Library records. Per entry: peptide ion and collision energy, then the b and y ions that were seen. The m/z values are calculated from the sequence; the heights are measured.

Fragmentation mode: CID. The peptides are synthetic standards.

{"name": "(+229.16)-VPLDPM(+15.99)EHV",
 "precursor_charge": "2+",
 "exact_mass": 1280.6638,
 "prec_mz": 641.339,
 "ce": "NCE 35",
 "ms2": [[1027.5332, 10, "b7+"], [953.4397, 16, "y8+"], [898.4905, 3, "b6+"], [743.3029, 1, "y6+"], [654.4024, 100, "b4+"], [628.2759, 67, "y5+"], [582.7997, 28, "b8++"], [539.3754, 3, "b3+"], [384.1878, 2, "y3+"], [329.2386, 19, "b1+"], [255.1452, 5, "y2+"]]}

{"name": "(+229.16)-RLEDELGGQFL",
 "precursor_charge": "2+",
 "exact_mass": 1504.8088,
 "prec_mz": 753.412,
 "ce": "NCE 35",
 "ms2": [[1374.7214, 1, "b10+"], [1227.6531, 22, "b9+"], [1099.5945, 10, "b8+"], [1042.5730, 8, "b7+"], [1007.4680, 1, "y9+"], [985.5516, 12, "b6+"], [872.4675, 13, "b5+"], [763.3985, 3, "y7+"], [743.4249, 37, "b4+"], [687.8644, 54, "b10++"], [634.3559, 3, "y6+"], [628.3979, 10, "b3+"], [614.3302, 100, "b9++"], [550.3009, 10, "b8++"], [521.7902, 8, "b7++"], [521.2719, 1, "y5+"], [499.3554, 3, "b2+"], [493.2794, 6, "b6++"], [436.7374, 8, "b5++"], [386.2713, 3, "b1+"], [279.1703, 6, "y2+"]]}

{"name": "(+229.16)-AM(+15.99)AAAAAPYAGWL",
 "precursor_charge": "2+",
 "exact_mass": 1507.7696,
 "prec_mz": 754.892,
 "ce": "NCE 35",
 "ms2": [[1208.5769, 1, "y12+"], [1191.6029, 30, "b11+"], [1134.5815, 9, "b10+"], [1063.5444, 6, "b9+"], [919.4672, 4, "y9+"], [848.4301, 5, "y8+"], [803.4283, 100, "b7+"], [777.3930, 16, "y7+"], [732.3912, 25, "b6+"], [706.3559, 62, "y6+"], [661.3541, 7, "b5+"], [590.3170, 5, "b4+"], [519.2798, 1, "b3+"], [446.2398, 2, "y4+"], [375.2027, 2, "y3+"], [318.1812, 2, "y2+"], [301.2073, 1, "b1+"]]}

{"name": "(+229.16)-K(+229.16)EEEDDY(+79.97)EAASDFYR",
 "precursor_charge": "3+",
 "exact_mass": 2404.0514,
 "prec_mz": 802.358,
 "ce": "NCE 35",
 "ms2": [[1689.5952, 1, "y13+"], [1560.5526, 2, "y12+"], [1447.6394, 15, "b7+"], [1431.5100, 13, "y11+"], [1316.4830, 28, "y10+"], [1204.6097, 4, "b6+"], [1201.4562, 30, "y9+"], [1115.9772, 23, "b14++"], [1089.5829, 10, "b5+"], [1034.4454, 13, "b13++"], [974.5559, 4, "b4+"], [960.9113, 100, "b12++"], [958.4265, 19, "y8+"], [903.3978, 10, "b11++"], [859.8818, 26, "b10++"], [845.5133, 7, "b3+"], [829.3839, 23, "y7+"], [824.3632, 35, "b9++"], [788.8447, 35, "b8++"], [780.7800, 77, "y12++"], [758.3468, 43, "y6+"], [724.3234, 23, "b7++"], [716.4707, 14, "b2+"], [687.3097, 27, "y5+"], [658.7452, 5, "y10++"], [602.8085, 92, "b6++"], [601.2317, 10, "y9++"], [600.2776, 14, "y4+"], [587.4281, 10, "b1+"], [545.2950, 88, "b5++"], [487.7816, 34, "b4++"], [485.2507, 69, "y3+"], [479.7169, 67, "y8++"], [423.2603, 18, "b3++"], [415.1956, 4, "y7++"], [358.7390, 10, "b2++"], [344.1585, 11, "y5++"], [338.1823, 5, "y2+"], [300.6425, 3, "y4++"], [294.2177, 2, "b1++"]]}

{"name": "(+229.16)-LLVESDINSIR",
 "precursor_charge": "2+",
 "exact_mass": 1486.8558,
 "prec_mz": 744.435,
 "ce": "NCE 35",
 "ms2": [[1313.7513, 4, "b10+"], [1200.6674, 7, "b9+"], [1145.6161, 38, "y10+"], [1113.6353, 7, "b8+"], [1032.5320, 34, "y9+"], [999.5924, 12, "b7+"], [933.4636, 29, "y8+"], [886.5083, 94, "b6+"], [804.4210, 24, "y7+"], [771.4814, 5, "b5+"], [717.3890, 4, "y6+"], [684.4493, 28, "b4+"], [602.3621, 100, "y5+"], [555.4067, 24, "b3+"], [489.2780, 3, "y4+"], [456.3383, 32, "b2+"], [375.2350, 2, "y3+"], [343.2543, 30, "b1+"], [288.2030, 2, "y2+"]]}

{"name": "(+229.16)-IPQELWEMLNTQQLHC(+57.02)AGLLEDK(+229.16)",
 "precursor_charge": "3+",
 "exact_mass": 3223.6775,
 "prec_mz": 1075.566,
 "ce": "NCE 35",
 "ms2": [[1954.0305, 10, "b14+"], [1855.9534, 6, "y14+"], [1840.9465, 6, "b13+"], [1741.9104, 6, "y13+"], [1712.8879, 6, "b12+"], [1640.8628, 6, "y12+"], [1584.8293, 13, "b11+"], [1512.8042, 10, "y11+"], [1483.7816, 23, "b10+"], [1425.2118, 29, "b22++"], [1393.1962, 3, "y21++"], [1384.7456, 35, "y10+"], [1369.7388, 52, "b9+"], [1367.6984, 26, "b21++"], [1329.1669, 13, "y20++"], [1303.1770, 10, "b20++"], [1271.6615, 90, "y9+"], [1264.6456, 16, "y19++"], [1256.6547, 45, "b8+"], [1246.6350, 35, "b19++"], [1208.1035, 61, "y18++"], [1190.0930, 13, "b18++"], [1161.5823, 35, "b17++"], [1134.6027, 100, "y8+"], [1125.6141, 58, "b7+"], [1115.0638, 10, "y17++"], [1050.5426, 10, "y16++"], [1046.0483, 42, "b15++"], [996.5716, 39, "b6+"], [985.0223, 10, "y15++"], [974.5720, 97, "y7+"], [928.4803, 29, "y14++"], [903.5349, 94, "y6+"], [871.4589, 23, "y13++"], [846.5134, 26, "y5+"], [820.9350, 6, "y12++"], [810.4922, 55, "b5+"], [756.9057, 3, "y11++"], [733.4293, 58, "y4+"], [697.4082, 29, "b4+"], [692.8765, 10, "y10++"], [636.3344, 32, "y9++"], [620.3453, 35, "y3+"], [568.3656, 6, "b3+"], [567.8049, 3, "y8++"], [491.3027, 26, "y2+"], [487.7896, 3, "y7++"], [440.3070, 6, "b2+"], [376.2757, 77, "y1+"], [343.2543, 45, "b1+"]]}

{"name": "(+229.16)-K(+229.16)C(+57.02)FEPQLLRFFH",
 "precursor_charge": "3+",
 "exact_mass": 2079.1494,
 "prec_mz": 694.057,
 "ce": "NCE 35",
 "ms2": [[1493.7358, 1, "y11+"], [1333.7052, 2, "y10+"], [1186.6367, 5, "y9+"], [1057.5941, 56, "y8+"], [1023.5698, 22, "b4+"], [963.0472, 100, "b11++"], [960.5414, 5, "y7+"], [894.5272, 24, "b3+"], [889.5130, 14, "b10++"], [832.4828, 12, "y6+"], [815.9788, 12, "b9++"], [747.4587, 5, "b2+"], [737.9282, 17, "b8++"], [719.3987, 10, "y5+"], [681.3862, 19, "b7++"], [667.3562, 19, "y10++"], [624.8442, 47, "b6++"], [606.3147, 7, "y4+"], [593.8220, 10, "y9++"], [587.4281, 8, "b1+"], [560.8149, 10, "b5++"], [529.3007, 17, "y8++"], [512.2885, 88, "b4++"], [480.7743, 2, "y7++"], [450.2136, 6, "y3+"], [447.7672, 21, "b3++"], [416.7451, 1, "y6++"], [374.2330, 8, "b2++"], [360.2030, 7, "y5++"], [303.1452, 2, "y2+"], [294.2177, 5, "b1++"]]}

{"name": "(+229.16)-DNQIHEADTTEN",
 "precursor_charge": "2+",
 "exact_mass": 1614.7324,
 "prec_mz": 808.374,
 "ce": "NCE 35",
 "ms2": [[1271.5498, 6, "y11+"], [1253.5959, 3, "b9+"], [1152.5483, 18, "b8+"], [1037.5214, 22, "b7+"], [1029.4484, 3, "y9+"], [966.4843, 38, "b6+"], [916.3643, 23, "y8+"], [837.4417, 39, "b5+"], [779.3054, 5, "y7+"], [742.3467, 100, "b11++"], [700.3827, 47, "b4+"], [677.8254, 19, "b10++"], [650.2628, 7, "y6+"], [636.2786, 1, "y11++"], [627.3016, 18, "b9++"], [587.2986, 15, "b3+"], [579.2256, 2, "y5+"], [576.7778, 57, "b8++"], [519.2643, 22, "b7++"], [483.7458, 23, "b6++"], [464.1987, 5, "y4+"], [459.2401, 3, "b2+"], [363.1510, 2, "y3+"], [345.1971, 9, "b1+"]]}

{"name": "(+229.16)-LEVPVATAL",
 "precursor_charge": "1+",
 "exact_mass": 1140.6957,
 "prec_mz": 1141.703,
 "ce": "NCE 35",
 "ms2": [[1010.6083, 52, "b8+"], [939.5712, 44, "b7+"], [838.5236, 54, "b6+"], [767.4865, 43, "b5+"], [670.4134, 3, "y7+"], [668.4180, 12, "b4+"], [571.3450, 100, "y6+"], [472.2969, 65, "b2+"], [343.2543, 5, "b1+"]]}